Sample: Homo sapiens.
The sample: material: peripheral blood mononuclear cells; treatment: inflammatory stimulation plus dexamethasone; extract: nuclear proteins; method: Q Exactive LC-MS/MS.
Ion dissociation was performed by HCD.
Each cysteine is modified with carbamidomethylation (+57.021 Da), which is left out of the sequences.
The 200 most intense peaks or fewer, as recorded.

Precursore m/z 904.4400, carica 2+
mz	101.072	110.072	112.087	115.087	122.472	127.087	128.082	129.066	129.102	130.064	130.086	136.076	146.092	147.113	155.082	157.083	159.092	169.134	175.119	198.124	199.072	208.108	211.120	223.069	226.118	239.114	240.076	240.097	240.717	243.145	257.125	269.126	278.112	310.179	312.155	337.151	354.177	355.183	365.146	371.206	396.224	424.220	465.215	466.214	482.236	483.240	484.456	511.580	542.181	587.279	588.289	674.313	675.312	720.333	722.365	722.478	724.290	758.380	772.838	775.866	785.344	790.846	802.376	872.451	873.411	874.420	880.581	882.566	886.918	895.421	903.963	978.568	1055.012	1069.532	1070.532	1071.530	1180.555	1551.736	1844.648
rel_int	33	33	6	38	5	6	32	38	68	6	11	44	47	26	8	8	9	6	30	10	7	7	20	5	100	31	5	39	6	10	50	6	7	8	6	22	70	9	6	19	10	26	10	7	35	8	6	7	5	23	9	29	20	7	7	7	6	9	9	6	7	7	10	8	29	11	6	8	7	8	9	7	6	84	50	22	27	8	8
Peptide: QQPQQQPVAQSYGGYK at M+1
Probability: 0.80
Close rivals: none of these - 0.20
Neutral mass: 1806.865 Da (M+1 peak)
Identified fragments: 147.113 y1 | 310.179 y2 | 424.220 y4 | 587.279 y5 | 674.313 y6 | 802.376 y7 | 873.411 y8 | 1069.532 y10 | 257.125 b2 | 354.177 b3 | 482.236 b4 | 129.102 y1-18 | 130.086 y1-17 | 785.344 y7-17 | 1180.555 y11-17 | 239.114 b2-18 | 240.097 b2-17 | 337.151 b3-17 | 101.072 a1 | 895.421 parent-17^2+ | 198.124 int QP-28 | 226.118 int QP | 278.112 int YGG | 365.146 int SYGG | 396.224 int QPVA | 136.076 Y immonium | 355.183 b3 iso1 | 483.240 b4 iso1 | 675.312 y6 iso1 | 874.420 y8 iso1 | 1070.532 y10 iso1 | 1071.530 y10 iso2